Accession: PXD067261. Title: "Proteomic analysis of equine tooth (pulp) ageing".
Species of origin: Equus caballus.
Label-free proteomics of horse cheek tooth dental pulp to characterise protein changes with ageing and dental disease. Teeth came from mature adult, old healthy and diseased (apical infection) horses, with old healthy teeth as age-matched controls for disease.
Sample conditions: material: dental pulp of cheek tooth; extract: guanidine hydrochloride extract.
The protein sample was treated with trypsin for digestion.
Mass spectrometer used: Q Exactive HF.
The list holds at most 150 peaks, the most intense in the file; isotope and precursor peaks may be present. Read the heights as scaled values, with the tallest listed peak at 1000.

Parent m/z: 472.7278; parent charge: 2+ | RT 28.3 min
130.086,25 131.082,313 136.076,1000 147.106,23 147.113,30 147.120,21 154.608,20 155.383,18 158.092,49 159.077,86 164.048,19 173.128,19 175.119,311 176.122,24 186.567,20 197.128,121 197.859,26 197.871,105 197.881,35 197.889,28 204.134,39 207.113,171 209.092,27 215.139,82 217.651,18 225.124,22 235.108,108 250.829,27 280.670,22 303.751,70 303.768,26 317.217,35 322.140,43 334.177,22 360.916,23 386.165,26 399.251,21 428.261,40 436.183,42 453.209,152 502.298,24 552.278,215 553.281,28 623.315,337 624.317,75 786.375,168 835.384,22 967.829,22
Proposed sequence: SAYAVYDR (0.99)
Modified residues: none | Chemical formula: C42H61N11O14 | Calculated mass: 943.4399 Da | Precursor error: +1.2 ppm | Bond coverage: 5 of 7 | Protein match: Tenascin (TNC, A0A3Q2HD92) | Location: 2265-2272 | Protein's organism: Equus caballus
Matched peaks:
175.119,y1
453.209,y3
552.278,y4
623.315,y5
786.375,y6
159.077,b2
322.140,b3
158.092,y1-NH3
436.183,y3-NH3
131.082,a2
207.113,internal AY-CO
235.108,internal AY
334.177,internal YAV
136.076,imm(Y)
176.122,y1 isotope
553.281,y4 isotope
624.317,y5 isotope